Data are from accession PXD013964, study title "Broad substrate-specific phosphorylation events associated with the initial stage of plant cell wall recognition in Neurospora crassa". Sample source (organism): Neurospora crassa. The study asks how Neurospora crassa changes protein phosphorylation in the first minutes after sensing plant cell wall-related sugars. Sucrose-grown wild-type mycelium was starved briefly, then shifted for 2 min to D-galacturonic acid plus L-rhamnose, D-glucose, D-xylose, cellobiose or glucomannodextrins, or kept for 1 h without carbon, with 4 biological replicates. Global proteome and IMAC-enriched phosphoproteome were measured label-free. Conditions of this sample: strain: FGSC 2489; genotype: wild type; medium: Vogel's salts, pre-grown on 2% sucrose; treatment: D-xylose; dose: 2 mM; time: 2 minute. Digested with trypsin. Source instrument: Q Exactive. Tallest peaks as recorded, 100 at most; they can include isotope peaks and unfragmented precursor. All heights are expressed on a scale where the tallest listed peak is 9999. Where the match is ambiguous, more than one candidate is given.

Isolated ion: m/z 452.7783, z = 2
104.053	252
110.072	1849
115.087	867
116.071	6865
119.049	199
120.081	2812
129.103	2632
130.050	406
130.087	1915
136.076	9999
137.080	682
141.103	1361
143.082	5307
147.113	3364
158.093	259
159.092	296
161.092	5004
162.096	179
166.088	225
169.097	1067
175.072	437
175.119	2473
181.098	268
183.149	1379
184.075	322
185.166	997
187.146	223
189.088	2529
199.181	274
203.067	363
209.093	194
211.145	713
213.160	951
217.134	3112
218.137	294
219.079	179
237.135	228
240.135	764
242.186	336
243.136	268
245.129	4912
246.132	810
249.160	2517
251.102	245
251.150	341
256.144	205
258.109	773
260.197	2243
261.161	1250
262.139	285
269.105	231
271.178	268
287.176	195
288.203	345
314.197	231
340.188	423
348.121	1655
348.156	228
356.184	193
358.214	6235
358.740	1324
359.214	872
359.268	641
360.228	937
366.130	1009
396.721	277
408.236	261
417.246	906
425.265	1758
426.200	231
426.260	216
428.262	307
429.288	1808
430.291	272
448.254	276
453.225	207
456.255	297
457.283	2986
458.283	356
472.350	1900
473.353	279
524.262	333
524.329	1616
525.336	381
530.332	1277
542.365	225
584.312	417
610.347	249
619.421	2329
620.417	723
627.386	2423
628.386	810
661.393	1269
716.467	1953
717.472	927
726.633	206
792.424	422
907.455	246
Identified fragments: imm(F) at 120.08; y1-H2O at 129.10; y1-NH3 at 130.09; y1 at 147.11; a2 at 161.09; a2 13C at 162.10; b2 at 189.09; y2-H2O at 242.19; y2 at 260.20; int PFL at 358.21; y6(2+) at 358.74; int PFL 13C at 359.21; y3 at 359.27; int FLV at 360.23; int PFLV at 457.28; int PFLV 13C at 458.28; y4 at 472.35; y4 13C at 473.35; y5 at 619.42; y6 at 716.47; y6 13C at 717.47
Hits:
* STPFLVLK, 0.99
PTMs: none
Molecular formula: C44H73N9O11
Calculated monoisotopic mass: 903.5430 Da
Precursor error: -1.0 ppm
Matched intensity: 35%
Backbone bonds with an ion: 6 of 7
Precursor neutral mass: 903.542 Da
Order not shown by the fragments: S1-T2